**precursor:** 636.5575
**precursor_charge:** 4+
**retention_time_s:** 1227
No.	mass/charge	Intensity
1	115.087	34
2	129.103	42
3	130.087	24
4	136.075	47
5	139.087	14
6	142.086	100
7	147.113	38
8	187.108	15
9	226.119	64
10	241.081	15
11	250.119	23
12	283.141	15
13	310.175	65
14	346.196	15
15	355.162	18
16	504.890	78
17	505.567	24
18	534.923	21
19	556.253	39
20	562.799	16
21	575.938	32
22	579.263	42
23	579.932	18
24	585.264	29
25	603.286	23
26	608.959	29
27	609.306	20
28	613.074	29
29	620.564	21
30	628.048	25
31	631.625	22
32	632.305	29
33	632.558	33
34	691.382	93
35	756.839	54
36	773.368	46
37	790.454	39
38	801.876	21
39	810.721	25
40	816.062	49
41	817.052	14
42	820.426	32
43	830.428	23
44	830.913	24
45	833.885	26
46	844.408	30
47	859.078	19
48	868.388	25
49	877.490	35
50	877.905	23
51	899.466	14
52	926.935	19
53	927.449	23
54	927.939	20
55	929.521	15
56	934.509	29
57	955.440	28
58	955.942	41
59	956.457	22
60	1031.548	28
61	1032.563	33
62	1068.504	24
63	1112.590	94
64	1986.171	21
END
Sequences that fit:
#1 PQEQYTHHRSTM[+15.9949]PGSVGPQVYK, 0.99
Chemical formula: C110H167N33O35S
Mass error: -0.6 ppm
Protein match: Delta-sarcoglycan (SGCD, Q92629)
Identified fragments:
y1-H2O	129.10
y1-NH3	130.09
Y immonium	136.08
y1	147.11
int SV	187.11
b2	226.12
int GPQ	283.14
y2	310.18
y6++	346.20
b3	355.16
b12+++	504.89
b14+++	556.25
b15+++	585.26
parent-CH4SO++++	620.56
parent-NH3++++	632.31
parent-NH3++++ isotope	632.56
y6	691.38
b12++	756.84
y20+++	773.37
y7	790.45
y21+++	816.06
y15++	830.43
b14++	833.89
b15-H2O++	868.39
y8	877.49
b16++	926.94
y9	934.51
b17++	955.44
b17++ isotope	955.94
y10	1031.55

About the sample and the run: Source organism: Homo sapiens. Protease for the digest: trypsin. Peptide fragmentation: HCD.